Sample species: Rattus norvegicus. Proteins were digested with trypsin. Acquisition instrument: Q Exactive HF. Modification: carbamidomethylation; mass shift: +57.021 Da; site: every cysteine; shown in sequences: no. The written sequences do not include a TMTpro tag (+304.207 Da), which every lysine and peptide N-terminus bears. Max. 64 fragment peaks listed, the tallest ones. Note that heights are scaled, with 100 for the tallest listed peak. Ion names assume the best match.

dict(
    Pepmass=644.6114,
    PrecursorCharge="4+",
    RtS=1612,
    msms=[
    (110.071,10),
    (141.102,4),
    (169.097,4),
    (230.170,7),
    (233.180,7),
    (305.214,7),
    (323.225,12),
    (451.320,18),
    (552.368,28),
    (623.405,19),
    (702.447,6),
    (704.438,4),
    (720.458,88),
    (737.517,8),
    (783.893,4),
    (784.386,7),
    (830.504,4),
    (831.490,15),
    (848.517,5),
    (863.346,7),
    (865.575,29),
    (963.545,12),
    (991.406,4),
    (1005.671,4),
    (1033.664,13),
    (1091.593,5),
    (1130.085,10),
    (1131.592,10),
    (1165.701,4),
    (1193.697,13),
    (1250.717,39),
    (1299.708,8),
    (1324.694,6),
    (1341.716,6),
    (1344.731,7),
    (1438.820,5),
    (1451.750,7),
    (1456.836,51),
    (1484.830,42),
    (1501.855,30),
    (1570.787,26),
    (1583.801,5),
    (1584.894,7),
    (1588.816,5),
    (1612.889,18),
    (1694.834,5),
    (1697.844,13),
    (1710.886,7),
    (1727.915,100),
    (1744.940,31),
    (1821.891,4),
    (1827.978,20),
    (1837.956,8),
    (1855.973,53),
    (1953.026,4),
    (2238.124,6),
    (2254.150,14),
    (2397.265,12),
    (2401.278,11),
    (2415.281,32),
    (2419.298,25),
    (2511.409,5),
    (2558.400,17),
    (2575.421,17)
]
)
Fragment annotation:
ion	m/z
y1 +K	451.320
y2 +T	552.368
y3 +A	623.405
y4 +P	720.458
y5 +Q	848.517
y6 +D	963.545
y7 +Q	1091.593
b1 +K	737.517
b2 +Q	865.575
b4 +PA	1033.664
b5 +C	1193.697
b6 +G	1250.717
b8 +PH	1484.830
b9 +Q	1612.889
b10 +D	1727.915
b11 +Q	1855.973
b12 +P	1953.026
y4-H2O	702.447
y5-H2O	830.504
y5-NH3	831.490
y14-NH3	1821.891
b11-H2O	1837.956
a4	1005.671
a5	1165.701
a8	1456.836
a9	1584.894
a11	1827.978
parent	2575.421
internal PA-CO	141.102
internal PA	169.097
H immonium	110.071
cleaved tag	305.214
Match: KQPACGPHQDQPATK
Match probability: 0.99
Cleavages seen: 12 of 14; Species: Rattus norvegicus; Order not fixed by the main ion series: P3-A4, P7-H8